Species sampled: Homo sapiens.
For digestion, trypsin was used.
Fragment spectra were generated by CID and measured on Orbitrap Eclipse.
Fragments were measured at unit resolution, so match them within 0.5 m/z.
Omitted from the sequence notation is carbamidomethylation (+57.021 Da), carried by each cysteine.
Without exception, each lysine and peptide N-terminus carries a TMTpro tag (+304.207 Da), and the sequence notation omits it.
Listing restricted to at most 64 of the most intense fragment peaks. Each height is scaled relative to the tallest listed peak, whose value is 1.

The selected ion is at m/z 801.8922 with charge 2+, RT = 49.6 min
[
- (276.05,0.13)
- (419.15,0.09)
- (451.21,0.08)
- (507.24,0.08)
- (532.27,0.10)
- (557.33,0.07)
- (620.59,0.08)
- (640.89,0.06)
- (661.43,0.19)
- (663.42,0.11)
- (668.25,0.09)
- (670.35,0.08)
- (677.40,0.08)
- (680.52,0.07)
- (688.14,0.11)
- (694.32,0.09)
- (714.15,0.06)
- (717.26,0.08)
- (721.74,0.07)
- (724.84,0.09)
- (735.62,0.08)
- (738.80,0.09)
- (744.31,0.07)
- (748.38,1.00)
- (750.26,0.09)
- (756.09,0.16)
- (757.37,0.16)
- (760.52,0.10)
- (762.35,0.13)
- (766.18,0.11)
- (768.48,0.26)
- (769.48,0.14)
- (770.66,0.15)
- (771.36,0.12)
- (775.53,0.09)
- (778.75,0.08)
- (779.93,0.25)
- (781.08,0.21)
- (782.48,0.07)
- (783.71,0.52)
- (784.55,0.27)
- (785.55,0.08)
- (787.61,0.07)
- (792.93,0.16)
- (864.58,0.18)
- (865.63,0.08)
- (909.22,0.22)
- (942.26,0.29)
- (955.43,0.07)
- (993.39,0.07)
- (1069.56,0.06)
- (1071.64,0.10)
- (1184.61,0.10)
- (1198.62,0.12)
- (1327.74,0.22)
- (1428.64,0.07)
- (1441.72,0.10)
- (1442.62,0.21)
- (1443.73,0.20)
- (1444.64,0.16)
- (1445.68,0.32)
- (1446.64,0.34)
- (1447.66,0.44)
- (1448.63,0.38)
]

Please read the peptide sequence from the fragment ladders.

Precursor m/z 801.8922, charge 2+, neutral mass 1601.770 Da.

From the C-terminus, the y series, with water plus one proton (19.018) as its origin:
y2 276.05: +257.03 = a gap that could be A + W, or C(+57.02) + P, or E + Q, or R + T
y 694.32: +418.27 = a gap of unknown composition
y 942.26: +247.94 = a gap that could be F + T, or M(+15.99) + T
y 1184.61: +242.35 = a gap that could be E + L/I, or N + Q
From the last y ion to the whole peptide (MH+): 418.17 = N with the terminal +304.21

b series from the N-terminal end, starting value H+ (1.007):
b1 419.15: +418.14 = N with the terminal +304.21
b2 532.27: +113.12 = L/I
b3 661.43: +129.16 = E
b4 762.35: +100.92 = T
b5 909.22: +146.87 = F
b6 1069.56: +160.34 = C(+57.02)
b7 1198.62: +129.06 = E
b8 1327.74: +129.12 = E
b9 1428.64: +100.90 = T
What remains between the final b ion and the whole peptide (MH+, less water)? 156.13 = R

Record: peptide NLETFCEETR, matched; mass 1601.768 Da, calculated. These steps cannot tell L from I.

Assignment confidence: 0.99
Identified fragments: 276.05: y2, 419.15: b1, 532.27: b2, 661.43: b3, 694.32: y5, 744.31: b4-H2O, 762.35: b4, 792.93: parent-H2O(2+), 909.22: b5, 942.26: y7, 1069.56: b6, 1184.61: y9, 1198.62: b7, 1327.74: b8, 1428.64: b9